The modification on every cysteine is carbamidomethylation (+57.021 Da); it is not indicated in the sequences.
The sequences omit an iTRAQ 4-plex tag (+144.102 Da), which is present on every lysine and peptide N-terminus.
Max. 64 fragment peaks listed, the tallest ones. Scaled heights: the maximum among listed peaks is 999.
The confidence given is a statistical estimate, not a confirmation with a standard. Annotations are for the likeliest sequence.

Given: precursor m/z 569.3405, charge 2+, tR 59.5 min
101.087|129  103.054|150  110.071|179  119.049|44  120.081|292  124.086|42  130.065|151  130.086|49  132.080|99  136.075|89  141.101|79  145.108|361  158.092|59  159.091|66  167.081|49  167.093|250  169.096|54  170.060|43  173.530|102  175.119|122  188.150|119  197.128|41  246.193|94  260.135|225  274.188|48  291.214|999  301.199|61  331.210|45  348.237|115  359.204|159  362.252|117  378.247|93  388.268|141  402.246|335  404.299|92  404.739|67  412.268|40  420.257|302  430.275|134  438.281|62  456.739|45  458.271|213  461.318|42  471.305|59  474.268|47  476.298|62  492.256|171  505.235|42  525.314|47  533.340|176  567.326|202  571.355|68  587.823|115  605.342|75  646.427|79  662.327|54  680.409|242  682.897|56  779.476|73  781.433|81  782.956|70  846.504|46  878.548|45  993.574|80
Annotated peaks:
ion	m/z
y1 +K	291.214
y2 +E	420.257
y3 +F	567.326
y4 +L	680.409
y5 +V	779.476
y6 +V	878.548
b1 +D	260.135
b2 +V	359.204
b3 +V	458.271
b4 +L	571.355
y1-17	274.188
y2-18	402.246
a2	331.210
a3	430.275
imm F	120.081
cleaved tag	145.108
What it could be:
1) DVVLFEK, 99%
Monoisotopic mass: 1136.6685 Da; Explained intensity: 47%; Bond coverage: 6 of 6; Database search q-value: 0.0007; Stretches of unproven order: none

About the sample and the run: The specimen is from Homo sapiens. Proteolysis was carried out with trypsin. The peptide ions were fragmented by HCD; the mass spectrometer was LTQ Orbitrap.